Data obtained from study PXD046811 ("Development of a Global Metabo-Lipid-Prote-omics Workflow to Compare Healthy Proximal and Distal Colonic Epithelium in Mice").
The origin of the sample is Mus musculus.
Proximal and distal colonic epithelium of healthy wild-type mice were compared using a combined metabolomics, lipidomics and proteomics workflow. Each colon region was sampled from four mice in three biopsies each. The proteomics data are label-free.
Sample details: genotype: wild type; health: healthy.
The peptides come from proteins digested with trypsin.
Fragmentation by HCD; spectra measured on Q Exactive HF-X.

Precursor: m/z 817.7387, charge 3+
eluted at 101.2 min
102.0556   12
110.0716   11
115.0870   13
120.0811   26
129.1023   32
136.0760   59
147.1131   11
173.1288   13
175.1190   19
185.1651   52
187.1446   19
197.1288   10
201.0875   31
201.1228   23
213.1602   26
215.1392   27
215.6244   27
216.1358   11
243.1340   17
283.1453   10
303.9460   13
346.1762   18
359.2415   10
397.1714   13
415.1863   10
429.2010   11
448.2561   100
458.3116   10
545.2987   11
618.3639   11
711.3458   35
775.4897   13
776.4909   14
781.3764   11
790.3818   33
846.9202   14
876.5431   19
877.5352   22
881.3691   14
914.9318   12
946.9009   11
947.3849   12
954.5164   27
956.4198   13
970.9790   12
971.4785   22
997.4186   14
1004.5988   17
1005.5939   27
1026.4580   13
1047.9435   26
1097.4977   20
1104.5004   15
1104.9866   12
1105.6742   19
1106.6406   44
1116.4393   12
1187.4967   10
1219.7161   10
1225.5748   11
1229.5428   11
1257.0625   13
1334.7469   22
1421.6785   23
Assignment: ISYFTFIGTPVQATN[Deamidated]MNDFKR
Posterior probability: 45%
Close rivals: ISYFTFIGTPVQATNMN[Deamidated]DFKR, probability 35%; something else, probability 20%
Precursor neutral mass: 2450.194 Da
Peak identities (top candidate):
175.12,y1+
1026.46,y8+
1097.50,y9+
1225.57,y10+
1421.68,y12+
711.35,y12++
790.38,y14++
846.92,y15++
970.98,y17++
201.12,b2+
781.38,y14-H2O++
346.18,b3-H2O+
173.13,a2+
120.08,immonium F
136.08,immonium Y
971.48,y17++ isotope